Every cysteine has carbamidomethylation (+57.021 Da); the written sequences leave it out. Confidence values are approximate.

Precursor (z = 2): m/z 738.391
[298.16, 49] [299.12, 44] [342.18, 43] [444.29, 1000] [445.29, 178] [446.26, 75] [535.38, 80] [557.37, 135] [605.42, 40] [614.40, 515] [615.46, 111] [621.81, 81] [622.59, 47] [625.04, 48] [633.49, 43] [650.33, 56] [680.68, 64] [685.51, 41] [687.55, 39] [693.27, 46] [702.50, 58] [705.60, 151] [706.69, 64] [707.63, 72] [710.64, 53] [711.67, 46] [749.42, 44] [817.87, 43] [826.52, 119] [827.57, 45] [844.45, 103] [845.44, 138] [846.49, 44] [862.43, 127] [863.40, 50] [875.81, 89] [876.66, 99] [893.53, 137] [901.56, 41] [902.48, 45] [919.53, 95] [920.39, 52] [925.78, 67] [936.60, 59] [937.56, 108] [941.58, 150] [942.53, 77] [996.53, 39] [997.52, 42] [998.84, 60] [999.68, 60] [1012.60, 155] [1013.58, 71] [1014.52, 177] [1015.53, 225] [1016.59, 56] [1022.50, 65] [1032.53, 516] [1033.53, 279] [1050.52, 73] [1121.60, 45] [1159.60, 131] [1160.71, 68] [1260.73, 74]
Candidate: NTTFADVIGIPEAK (almost certain)
Share of listed intensity explained: 70%; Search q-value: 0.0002; Organism: Trypanosoma cruzi; Measured neutral mass: 1474.767 Da; Order not fixed by the main ion series: N1-T2, P11-K14
Ion assignments: 444.29 (y4); 557.37 (y5); 614.40 (y6); 826.52 (y8); 941.58 (y9); 1012.60 (y10); 1159.60 (y11); 1260.73 (y12); 535.38 (b5); 650.33 (b6); 749.42 (b7); 862.43 (b8); 919.53 (b9); 1032.53 (b10); 844.45 (b8-H2O); 845.44 (b8-NH3); 901.56 (b9-H2O); 902.48 (b9-NH3); 1014.52 (b10-H2O); 1015.53 (b10-NH3); 445.29 (y4 iso1); 615.46 (y6 iso1); 827.57 (y8 iso1); 846.49 (b8-NH3 iso1); 863.40 (b8 iso1); 920.39 (b9 iso1); 942.53 (y9 iso1); 1013.58 (y10 iso1); 1016.59 (b10-NH3 iso1); 1033.53 (b10 iso1); 1160.71 (y11 iso1)

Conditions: Taxonomy: Trypanosoma cruzi Dm28c. Protein digestion was performed with trypsin. Mass spectrometer: LTQ Orbitrap XL ETD. Fragment m/z values are accurate only to about 0.5.